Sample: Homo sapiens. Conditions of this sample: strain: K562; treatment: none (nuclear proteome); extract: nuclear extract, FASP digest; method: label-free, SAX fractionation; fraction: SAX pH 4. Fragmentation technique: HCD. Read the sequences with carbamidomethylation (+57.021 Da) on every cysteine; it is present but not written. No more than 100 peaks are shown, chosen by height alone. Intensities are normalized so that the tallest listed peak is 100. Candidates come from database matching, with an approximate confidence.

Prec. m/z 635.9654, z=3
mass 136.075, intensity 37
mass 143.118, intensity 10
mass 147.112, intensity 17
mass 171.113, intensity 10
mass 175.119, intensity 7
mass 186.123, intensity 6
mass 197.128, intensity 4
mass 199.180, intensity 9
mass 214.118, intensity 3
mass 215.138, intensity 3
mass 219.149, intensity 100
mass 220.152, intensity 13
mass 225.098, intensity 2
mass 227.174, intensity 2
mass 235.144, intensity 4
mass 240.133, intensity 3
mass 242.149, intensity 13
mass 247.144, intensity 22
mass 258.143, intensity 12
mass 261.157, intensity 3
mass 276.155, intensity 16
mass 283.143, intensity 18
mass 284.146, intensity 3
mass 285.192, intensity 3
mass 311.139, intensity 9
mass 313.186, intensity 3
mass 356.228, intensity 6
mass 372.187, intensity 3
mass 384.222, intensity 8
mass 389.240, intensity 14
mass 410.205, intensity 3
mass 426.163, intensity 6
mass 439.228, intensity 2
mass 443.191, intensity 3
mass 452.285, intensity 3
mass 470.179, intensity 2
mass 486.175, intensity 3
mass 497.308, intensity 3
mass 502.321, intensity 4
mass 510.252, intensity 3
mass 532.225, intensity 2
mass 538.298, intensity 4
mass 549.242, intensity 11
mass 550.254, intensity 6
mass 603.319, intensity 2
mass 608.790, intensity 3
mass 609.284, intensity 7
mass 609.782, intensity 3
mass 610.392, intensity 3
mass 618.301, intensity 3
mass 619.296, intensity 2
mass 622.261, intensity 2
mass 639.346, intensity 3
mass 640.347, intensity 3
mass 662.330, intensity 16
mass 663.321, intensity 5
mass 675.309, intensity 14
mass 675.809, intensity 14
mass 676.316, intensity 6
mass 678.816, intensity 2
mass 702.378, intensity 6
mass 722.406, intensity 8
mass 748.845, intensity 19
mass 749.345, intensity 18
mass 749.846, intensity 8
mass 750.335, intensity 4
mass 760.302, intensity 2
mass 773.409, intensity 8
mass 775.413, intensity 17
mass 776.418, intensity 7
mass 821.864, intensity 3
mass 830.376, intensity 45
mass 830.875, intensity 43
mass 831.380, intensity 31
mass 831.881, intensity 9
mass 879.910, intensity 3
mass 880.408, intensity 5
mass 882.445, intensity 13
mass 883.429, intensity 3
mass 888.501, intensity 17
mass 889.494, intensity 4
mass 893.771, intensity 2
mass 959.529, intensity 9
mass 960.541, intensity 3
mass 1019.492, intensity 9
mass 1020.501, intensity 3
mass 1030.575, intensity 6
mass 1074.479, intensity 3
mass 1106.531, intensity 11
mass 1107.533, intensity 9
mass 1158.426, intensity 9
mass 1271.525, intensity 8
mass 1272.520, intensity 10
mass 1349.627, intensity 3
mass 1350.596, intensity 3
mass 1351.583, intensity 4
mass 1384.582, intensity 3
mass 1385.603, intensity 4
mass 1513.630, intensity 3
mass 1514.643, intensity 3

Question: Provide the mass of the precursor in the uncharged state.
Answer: Subtract 1.00728 from the m/z and multiply the result by 3: 1904.874 Da.

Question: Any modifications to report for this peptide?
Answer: No, there is none to report.

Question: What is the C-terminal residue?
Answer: K = lysine.

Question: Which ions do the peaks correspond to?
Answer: 219.15 a2+ | 830.38 y13++ | 830.88 y13++ M+1 | 136.08 immonium Y | 831.38 y13++ M+2 | 247.14 b2+ | 748.85 y12++ | 283.14 int. YF-CO | 749.35 y12++ M+1 | 147.11 y1+ | 276.16 y2+ | 675.31 y11++ | 389.24 y3+ | 675.81 y11++ M+1 | 220.15 a2+ M+1 | 882.45 y7+ | 258.14 y2-H2O+ | 1106.53 y9+ | 831.88 y13++ M+3 | 1019.49 y8+ | 199.18 int. LL-CO | 1107.53 y9+ M+1 | 311.14 int. YF | 722.41 y6+ | 749.85 y12++ M+2 | 609.28 y10-NH3++ | 676.32 y11++ M+2 | 426.16 int. YFD | 880.41 y14++ M+1 | 502.32 y4+ | 1349.63 y11+ | 879.91 y14++ | 1020.50 y8+ M+1 | 284.15 int. YF-CO M+1 | 510.25 y8++ | 609.78 y10-NH3++ M+1 | 821.86 y13-NH3++ | 608.79 y10-H2O++ | 410.21 b3+ | 227.17 int. LL | 225.10 int. SH

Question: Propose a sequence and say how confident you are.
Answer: FVYFDQSHCGYLLEK, very strong

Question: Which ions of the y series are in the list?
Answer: y1, y2, y3, y4, y6, y7, y8, y9, y11, y12, y13 and y14.

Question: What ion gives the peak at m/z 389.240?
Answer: The peak at m/z 389.240 is the ion y3+, which here means the last 3 residues (LEK), charge 1+.

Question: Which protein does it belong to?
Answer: Cell division cycle and apoptosis regulator protein 1 (CCAR1, Q8IX12), residues 929 to 943.

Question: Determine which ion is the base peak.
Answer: The signal at m/z 219.149 corresponds to a2+, namely the first 2 residues (FV), charge 1+, minus CO.